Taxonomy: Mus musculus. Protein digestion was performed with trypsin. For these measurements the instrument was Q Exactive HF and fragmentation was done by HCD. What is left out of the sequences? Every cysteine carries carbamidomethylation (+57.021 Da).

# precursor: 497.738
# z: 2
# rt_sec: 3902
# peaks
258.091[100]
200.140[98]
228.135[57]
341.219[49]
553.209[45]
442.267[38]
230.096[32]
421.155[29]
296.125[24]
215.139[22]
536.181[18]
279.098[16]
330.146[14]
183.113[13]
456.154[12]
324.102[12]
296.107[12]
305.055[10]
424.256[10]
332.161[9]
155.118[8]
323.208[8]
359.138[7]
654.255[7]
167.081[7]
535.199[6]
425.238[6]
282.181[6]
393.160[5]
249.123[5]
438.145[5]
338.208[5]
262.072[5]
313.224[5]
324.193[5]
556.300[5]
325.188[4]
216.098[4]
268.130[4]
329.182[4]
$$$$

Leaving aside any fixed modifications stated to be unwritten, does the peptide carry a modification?
Modifications to report: none.

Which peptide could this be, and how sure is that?
* NLLTPCYN | very high

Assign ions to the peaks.
200.140 [a2], 215.139 [int. LT], 228.135 [b2], 230.096 [int. PC-CO], 258.091 [int. PC], 279.098 [y2-NH3], 296.107 [int. CY-CO], 296.125 [y2], 313.224 [a3], 323.208 [b3-H2O], 324.102 [int. CY], 324.193 [b3-NH3], 341.219 [b3], 359.138 [int. TPC], 421.155 [int. PCY], 424.256 [b4-H2O], 425.238 [b4-NH3], 438.145 [y3-H2O], 442.267 [b4], 456.154 [y3], 535.199 [y4-H2O], 536.181 [y4-NH3], 553.209 [y4], 654.255 [y5]

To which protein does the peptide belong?
Beta-hexosaminidase subunit beta (Hexb, P20060), residues 283 to 290.

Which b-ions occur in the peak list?
b2, b3 and b4.